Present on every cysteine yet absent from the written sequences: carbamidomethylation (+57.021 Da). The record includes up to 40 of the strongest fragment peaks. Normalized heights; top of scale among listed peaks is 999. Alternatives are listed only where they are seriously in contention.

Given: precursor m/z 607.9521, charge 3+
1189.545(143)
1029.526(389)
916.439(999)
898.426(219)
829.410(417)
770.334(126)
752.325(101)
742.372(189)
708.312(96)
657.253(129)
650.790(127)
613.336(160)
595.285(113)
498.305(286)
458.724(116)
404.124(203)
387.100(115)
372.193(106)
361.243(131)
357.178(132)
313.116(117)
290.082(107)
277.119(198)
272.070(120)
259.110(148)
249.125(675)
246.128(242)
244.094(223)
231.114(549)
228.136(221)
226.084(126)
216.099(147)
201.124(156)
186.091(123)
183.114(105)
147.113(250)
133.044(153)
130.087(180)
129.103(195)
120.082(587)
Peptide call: EFLNECLSSEDHTIK, very strong, 99%
Elemental formula: C77H120N20O29S
Monoisotopic mass: 1820.8251 Da
Precursor error: +5.1 ppm
Explained intensity: 83%
Backbone bonds with an ion: 10 of 14
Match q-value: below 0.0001
Precursor neutral mass: 1820.834 Da
Order not fixed by the main ion series: E1-F2, L3-E5, T13-I14
Peak identities:
147.113  y1
361.243  y3
498.305  y4
613.336  y5
742.372  y6
829.410  y7
916.439  y8
458.724  y8(2+)
1029.526  y9
1189.545  y10
595.285  y10(2+)
277.119  b2
129.103  y1-H2O
130.087  y1-NH3
898.426  y8-H2O
650.790  y11-H2O(2+)
708.312  y12-NH3(2+)
259.110  b2-H2O
372.193  b3-H2O
249.125  a2
183.114  internal LS-H2O
201.124  internal LS
216.099  internal NE-CO
226.084  internal NE-H2O
228.136  internal LN
244.094  internal NE
272.070  internal EC-H2O
290.082  internal EC
357.178  internal LNE
404.124  internal NEC
120.082  Imm-F
133.044  Imm-C(cam)

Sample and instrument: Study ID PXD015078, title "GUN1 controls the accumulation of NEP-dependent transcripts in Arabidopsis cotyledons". Sample organism: Arabidopsis thaliana. The sample: strain: Col-0; genotype: wild type; material: seedlings (cotyledons); treatment: none (no lincomycin); time: 6 days after sowing; extract: soluble protein fraction. Digestion: trypsin. What were the spectra measured on? Q Exactive.